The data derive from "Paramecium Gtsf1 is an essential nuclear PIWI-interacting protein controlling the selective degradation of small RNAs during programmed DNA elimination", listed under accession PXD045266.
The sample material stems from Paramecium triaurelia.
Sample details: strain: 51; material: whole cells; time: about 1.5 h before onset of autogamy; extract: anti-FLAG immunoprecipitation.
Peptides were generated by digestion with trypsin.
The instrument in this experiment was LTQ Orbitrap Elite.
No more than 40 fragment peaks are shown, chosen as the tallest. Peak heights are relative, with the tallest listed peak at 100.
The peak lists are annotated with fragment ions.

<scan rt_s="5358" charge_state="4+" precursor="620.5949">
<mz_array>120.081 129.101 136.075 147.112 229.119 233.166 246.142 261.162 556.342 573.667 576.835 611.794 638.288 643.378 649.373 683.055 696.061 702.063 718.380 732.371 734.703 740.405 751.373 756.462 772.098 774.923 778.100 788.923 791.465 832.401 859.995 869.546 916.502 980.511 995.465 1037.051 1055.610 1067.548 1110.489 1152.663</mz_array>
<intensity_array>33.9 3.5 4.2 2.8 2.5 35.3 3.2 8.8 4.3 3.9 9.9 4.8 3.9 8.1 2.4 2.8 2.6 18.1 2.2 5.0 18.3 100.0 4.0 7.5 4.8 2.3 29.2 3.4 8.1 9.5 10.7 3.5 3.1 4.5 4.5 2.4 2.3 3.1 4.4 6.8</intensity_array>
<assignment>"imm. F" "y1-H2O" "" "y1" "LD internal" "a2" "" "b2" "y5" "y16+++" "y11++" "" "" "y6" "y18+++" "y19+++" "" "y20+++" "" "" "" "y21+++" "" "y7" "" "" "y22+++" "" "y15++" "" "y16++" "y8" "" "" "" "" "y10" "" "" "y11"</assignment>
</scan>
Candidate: FLDGTNLHISTKPGEIISPAQIK
Estimated confidence: almost certain, 99%
Not ruled out: -
Mods: none
Formula: C112H183N29O34
Calculated mass: 2478.3482 Da
Mass error: +0.9 ppm
Intensity explained: 77%
Cleavages seen: 14 of 22
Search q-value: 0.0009
Observed mass: 2478.350 Da